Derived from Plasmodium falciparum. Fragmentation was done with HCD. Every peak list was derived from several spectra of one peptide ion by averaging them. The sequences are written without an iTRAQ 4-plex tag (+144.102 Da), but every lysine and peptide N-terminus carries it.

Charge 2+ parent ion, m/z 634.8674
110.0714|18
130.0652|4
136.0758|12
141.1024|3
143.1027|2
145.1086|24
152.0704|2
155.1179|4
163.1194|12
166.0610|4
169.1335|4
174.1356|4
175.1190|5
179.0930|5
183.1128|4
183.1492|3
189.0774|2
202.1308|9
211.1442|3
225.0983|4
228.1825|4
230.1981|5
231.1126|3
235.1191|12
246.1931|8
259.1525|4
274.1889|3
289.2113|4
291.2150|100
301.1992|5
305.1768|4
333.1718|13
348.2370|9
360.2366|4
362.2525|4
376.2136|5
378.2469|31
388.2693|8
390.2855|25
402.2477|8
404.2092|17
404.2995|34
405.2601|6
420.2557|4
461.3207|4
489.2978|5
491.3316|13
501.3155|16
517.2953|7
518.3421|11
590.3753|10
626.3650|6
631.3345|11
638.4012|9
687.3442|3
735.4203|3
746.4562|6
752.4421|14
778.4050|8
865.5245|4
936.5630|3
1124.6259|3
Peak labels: 145.1086 is whole tag | 174.1356 is a1 | 202.1308 is b1 | 274.1889 is y1-17 | 291.2150 is y1 | 305.1768 is a2 | 333.1718 is b2 | 360.2366 is y2-18 | 376.2136 is a3 | 378.2469 is y2 | 404.2092 is b3 | 489.2978 is a4 | 491.3316 is y3 | 517.2953 is b4 | 631.3345 is b5 | 638.4012 is y4 | 735.4203 is y5-17 | 752.4421 is y5 | 778.4050 is b6 | 865.5245 is y6 | 936.5630 is y7
Top hit: GMAINFISK (very high)
Mods: only the fixed ones
Formula: C52[13C]6H97N13[15N]2O14S
Theoretical neutral mass: 1267.7202 Da
Matched intensity: 50%
Backbone bonds with an ion: 8 of 8
Order not fixed by the main ion series: none